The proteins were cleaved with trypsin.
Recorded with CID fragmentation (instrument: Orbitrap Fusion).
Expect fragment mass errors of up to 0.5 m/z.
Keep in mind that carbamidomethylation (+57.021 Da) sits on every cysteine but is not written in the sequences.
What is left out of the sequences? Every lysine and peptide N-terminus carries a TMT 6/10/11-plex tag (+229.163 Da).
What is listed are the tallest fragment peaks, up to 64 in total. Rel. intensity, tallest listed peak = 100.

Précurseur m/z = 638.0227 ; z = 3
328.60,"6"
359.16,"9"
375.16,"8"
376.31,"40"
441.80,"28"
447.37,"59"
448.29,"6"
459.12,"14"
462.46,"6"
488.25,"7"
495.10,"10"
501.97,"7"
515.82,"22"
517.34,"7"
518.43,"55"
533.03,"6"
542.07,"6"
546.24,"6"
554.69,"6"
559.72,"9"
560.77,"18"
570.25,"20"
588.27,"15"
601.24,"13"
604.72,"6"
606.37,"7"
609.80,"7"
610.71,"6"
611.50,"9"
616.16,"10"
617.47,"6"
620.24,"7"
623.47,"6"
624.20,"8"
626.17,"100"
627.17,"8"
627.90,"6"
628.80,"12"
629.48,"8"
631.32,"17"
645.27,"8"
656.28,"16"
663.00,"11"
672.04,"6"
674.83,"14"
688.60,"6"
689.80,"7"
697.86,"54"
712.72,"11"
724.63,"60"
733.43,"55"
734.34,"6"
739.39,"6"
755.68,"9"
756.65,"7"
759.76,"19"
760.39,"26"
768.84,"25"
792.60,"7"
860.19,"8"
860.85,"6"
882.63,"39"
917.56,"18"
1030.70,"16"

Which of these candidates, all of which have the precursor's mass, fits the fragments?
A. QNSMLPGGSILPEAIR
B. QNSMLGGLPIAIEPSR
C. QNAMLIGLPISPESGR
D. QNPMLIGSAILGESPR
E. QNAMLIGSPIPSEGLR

The answer is B, QNSMLGGLPIAIEPSR.

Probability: 99%
Interpreted peaks:
m/z 359.16: y3 +PSR
m/z 488.25: y4 +E
m/z 601.24: y5 +I
m/z 882.63: y8 +PIA
m/z 441.80: y8++
m/z 917.56: b7
m/z 1030.70: b8 +L
m/z 515.82: b8++